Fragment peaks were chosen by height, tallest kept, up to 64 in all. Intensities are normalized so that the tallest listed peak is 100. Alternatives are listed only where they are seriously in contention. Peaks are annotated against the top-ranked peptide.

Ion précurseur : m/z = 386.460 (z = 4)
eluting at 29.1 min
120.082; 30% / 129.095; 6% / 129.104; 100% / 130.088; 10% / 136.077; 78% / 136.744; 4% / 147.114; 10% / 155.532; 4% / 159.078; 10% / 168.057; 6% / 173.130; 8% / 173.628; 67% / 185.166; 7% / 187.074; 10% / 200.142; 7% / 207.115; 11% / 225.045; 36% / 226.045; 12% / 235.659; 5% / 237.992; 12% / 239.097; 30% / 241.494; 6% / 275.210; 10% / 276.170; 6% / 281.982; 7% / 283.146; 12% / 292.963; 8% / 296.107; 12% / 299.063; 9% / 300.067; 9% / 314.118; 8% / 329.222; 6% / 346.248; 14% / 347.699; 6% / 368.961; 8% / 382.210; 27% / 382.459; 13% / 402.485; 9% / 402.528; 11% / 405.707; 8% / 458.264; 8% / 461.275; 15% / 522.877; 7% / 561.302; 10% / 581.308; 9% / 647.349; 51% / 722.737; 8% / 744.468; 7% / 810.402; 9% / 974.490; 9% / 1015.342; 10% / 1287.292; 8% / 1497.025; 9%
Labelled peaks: 147.114 (y_1); 275.210 (y_2); 346.248 (y_3); 173.628 (y_3 2+); 461.275 (y_4); 810.402 (y_7); 405.707 (y_7 2+); 329.222 (b_3); 129.104 (y_1-H2O); 130.088 (y_1-NH3); 382.210 (prec-NH3 4+); 458.264 (int. SLKE); 120.082 (immonium F); 136.077 (immonium Y); 382.459 (prec-NH3 4+ 13C)
Proposed sequence: KSLKEFYGEDAKK
Estimated confidence: 99%
Modified residues: none
Theoretical neutral mass: 1541.8090 Da
Matched intensity: 50%
Bond coverage: 6 of 12
Protein's organism: Homo sapiens
Order not fixed by the main ion series: K1-L3, K4-F6, Y7-E9

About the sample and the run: Organism(s): Homo sapiens. Enzymatic digestion was performed using trypsin. Method used for fragmentation: HCD.